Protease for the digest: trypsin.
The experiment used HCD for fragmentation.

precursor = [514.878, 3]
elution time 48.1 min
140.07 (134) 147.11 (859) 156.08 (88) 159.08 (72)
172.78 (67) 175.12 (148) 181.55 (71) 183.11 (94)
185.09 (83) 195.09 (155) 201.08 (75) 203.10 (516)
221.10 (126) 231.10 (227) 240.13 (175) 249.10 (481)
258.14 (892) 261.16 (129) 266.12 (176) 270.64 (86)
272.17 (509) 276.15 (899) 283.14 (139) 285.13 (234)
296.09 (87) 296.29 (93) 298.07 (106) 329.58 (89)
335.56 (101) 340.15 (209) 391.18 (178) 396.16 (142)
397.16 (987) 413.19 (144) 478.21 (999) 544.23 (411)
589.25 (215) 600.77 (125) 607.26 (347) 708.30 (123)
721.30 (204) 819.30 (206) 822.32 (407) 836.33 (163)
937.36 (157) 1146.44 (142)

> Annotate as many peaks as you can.
147.11	y1
276.15	y2
391.18	y3
478.21	y4
607.26	y5
721.30	y6
836.33	y7
1146.44	y9
397.16	b3
544.23	b4
822.32	b6
258.14	y2-H2O
231.10	y4-NH3^2
589.25	y5-H2O
819.30	y7-NH3
266.12	internal QH
285.13	internal HF
413.19	internal QHF

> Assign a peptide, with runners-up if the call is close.
1. MQHFYDNESDEK, 0.99

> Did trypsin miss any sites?
Zero missed sites.

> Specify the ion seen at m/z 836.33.
For m/z 836.33, the assignment is y7: the last 7 residues (DNESDEK), charge 1+.

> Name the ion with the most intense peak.
The peak at m/z 478.21 belongs to y4, i.e. the last 4 residues (SDEK), charge 1+.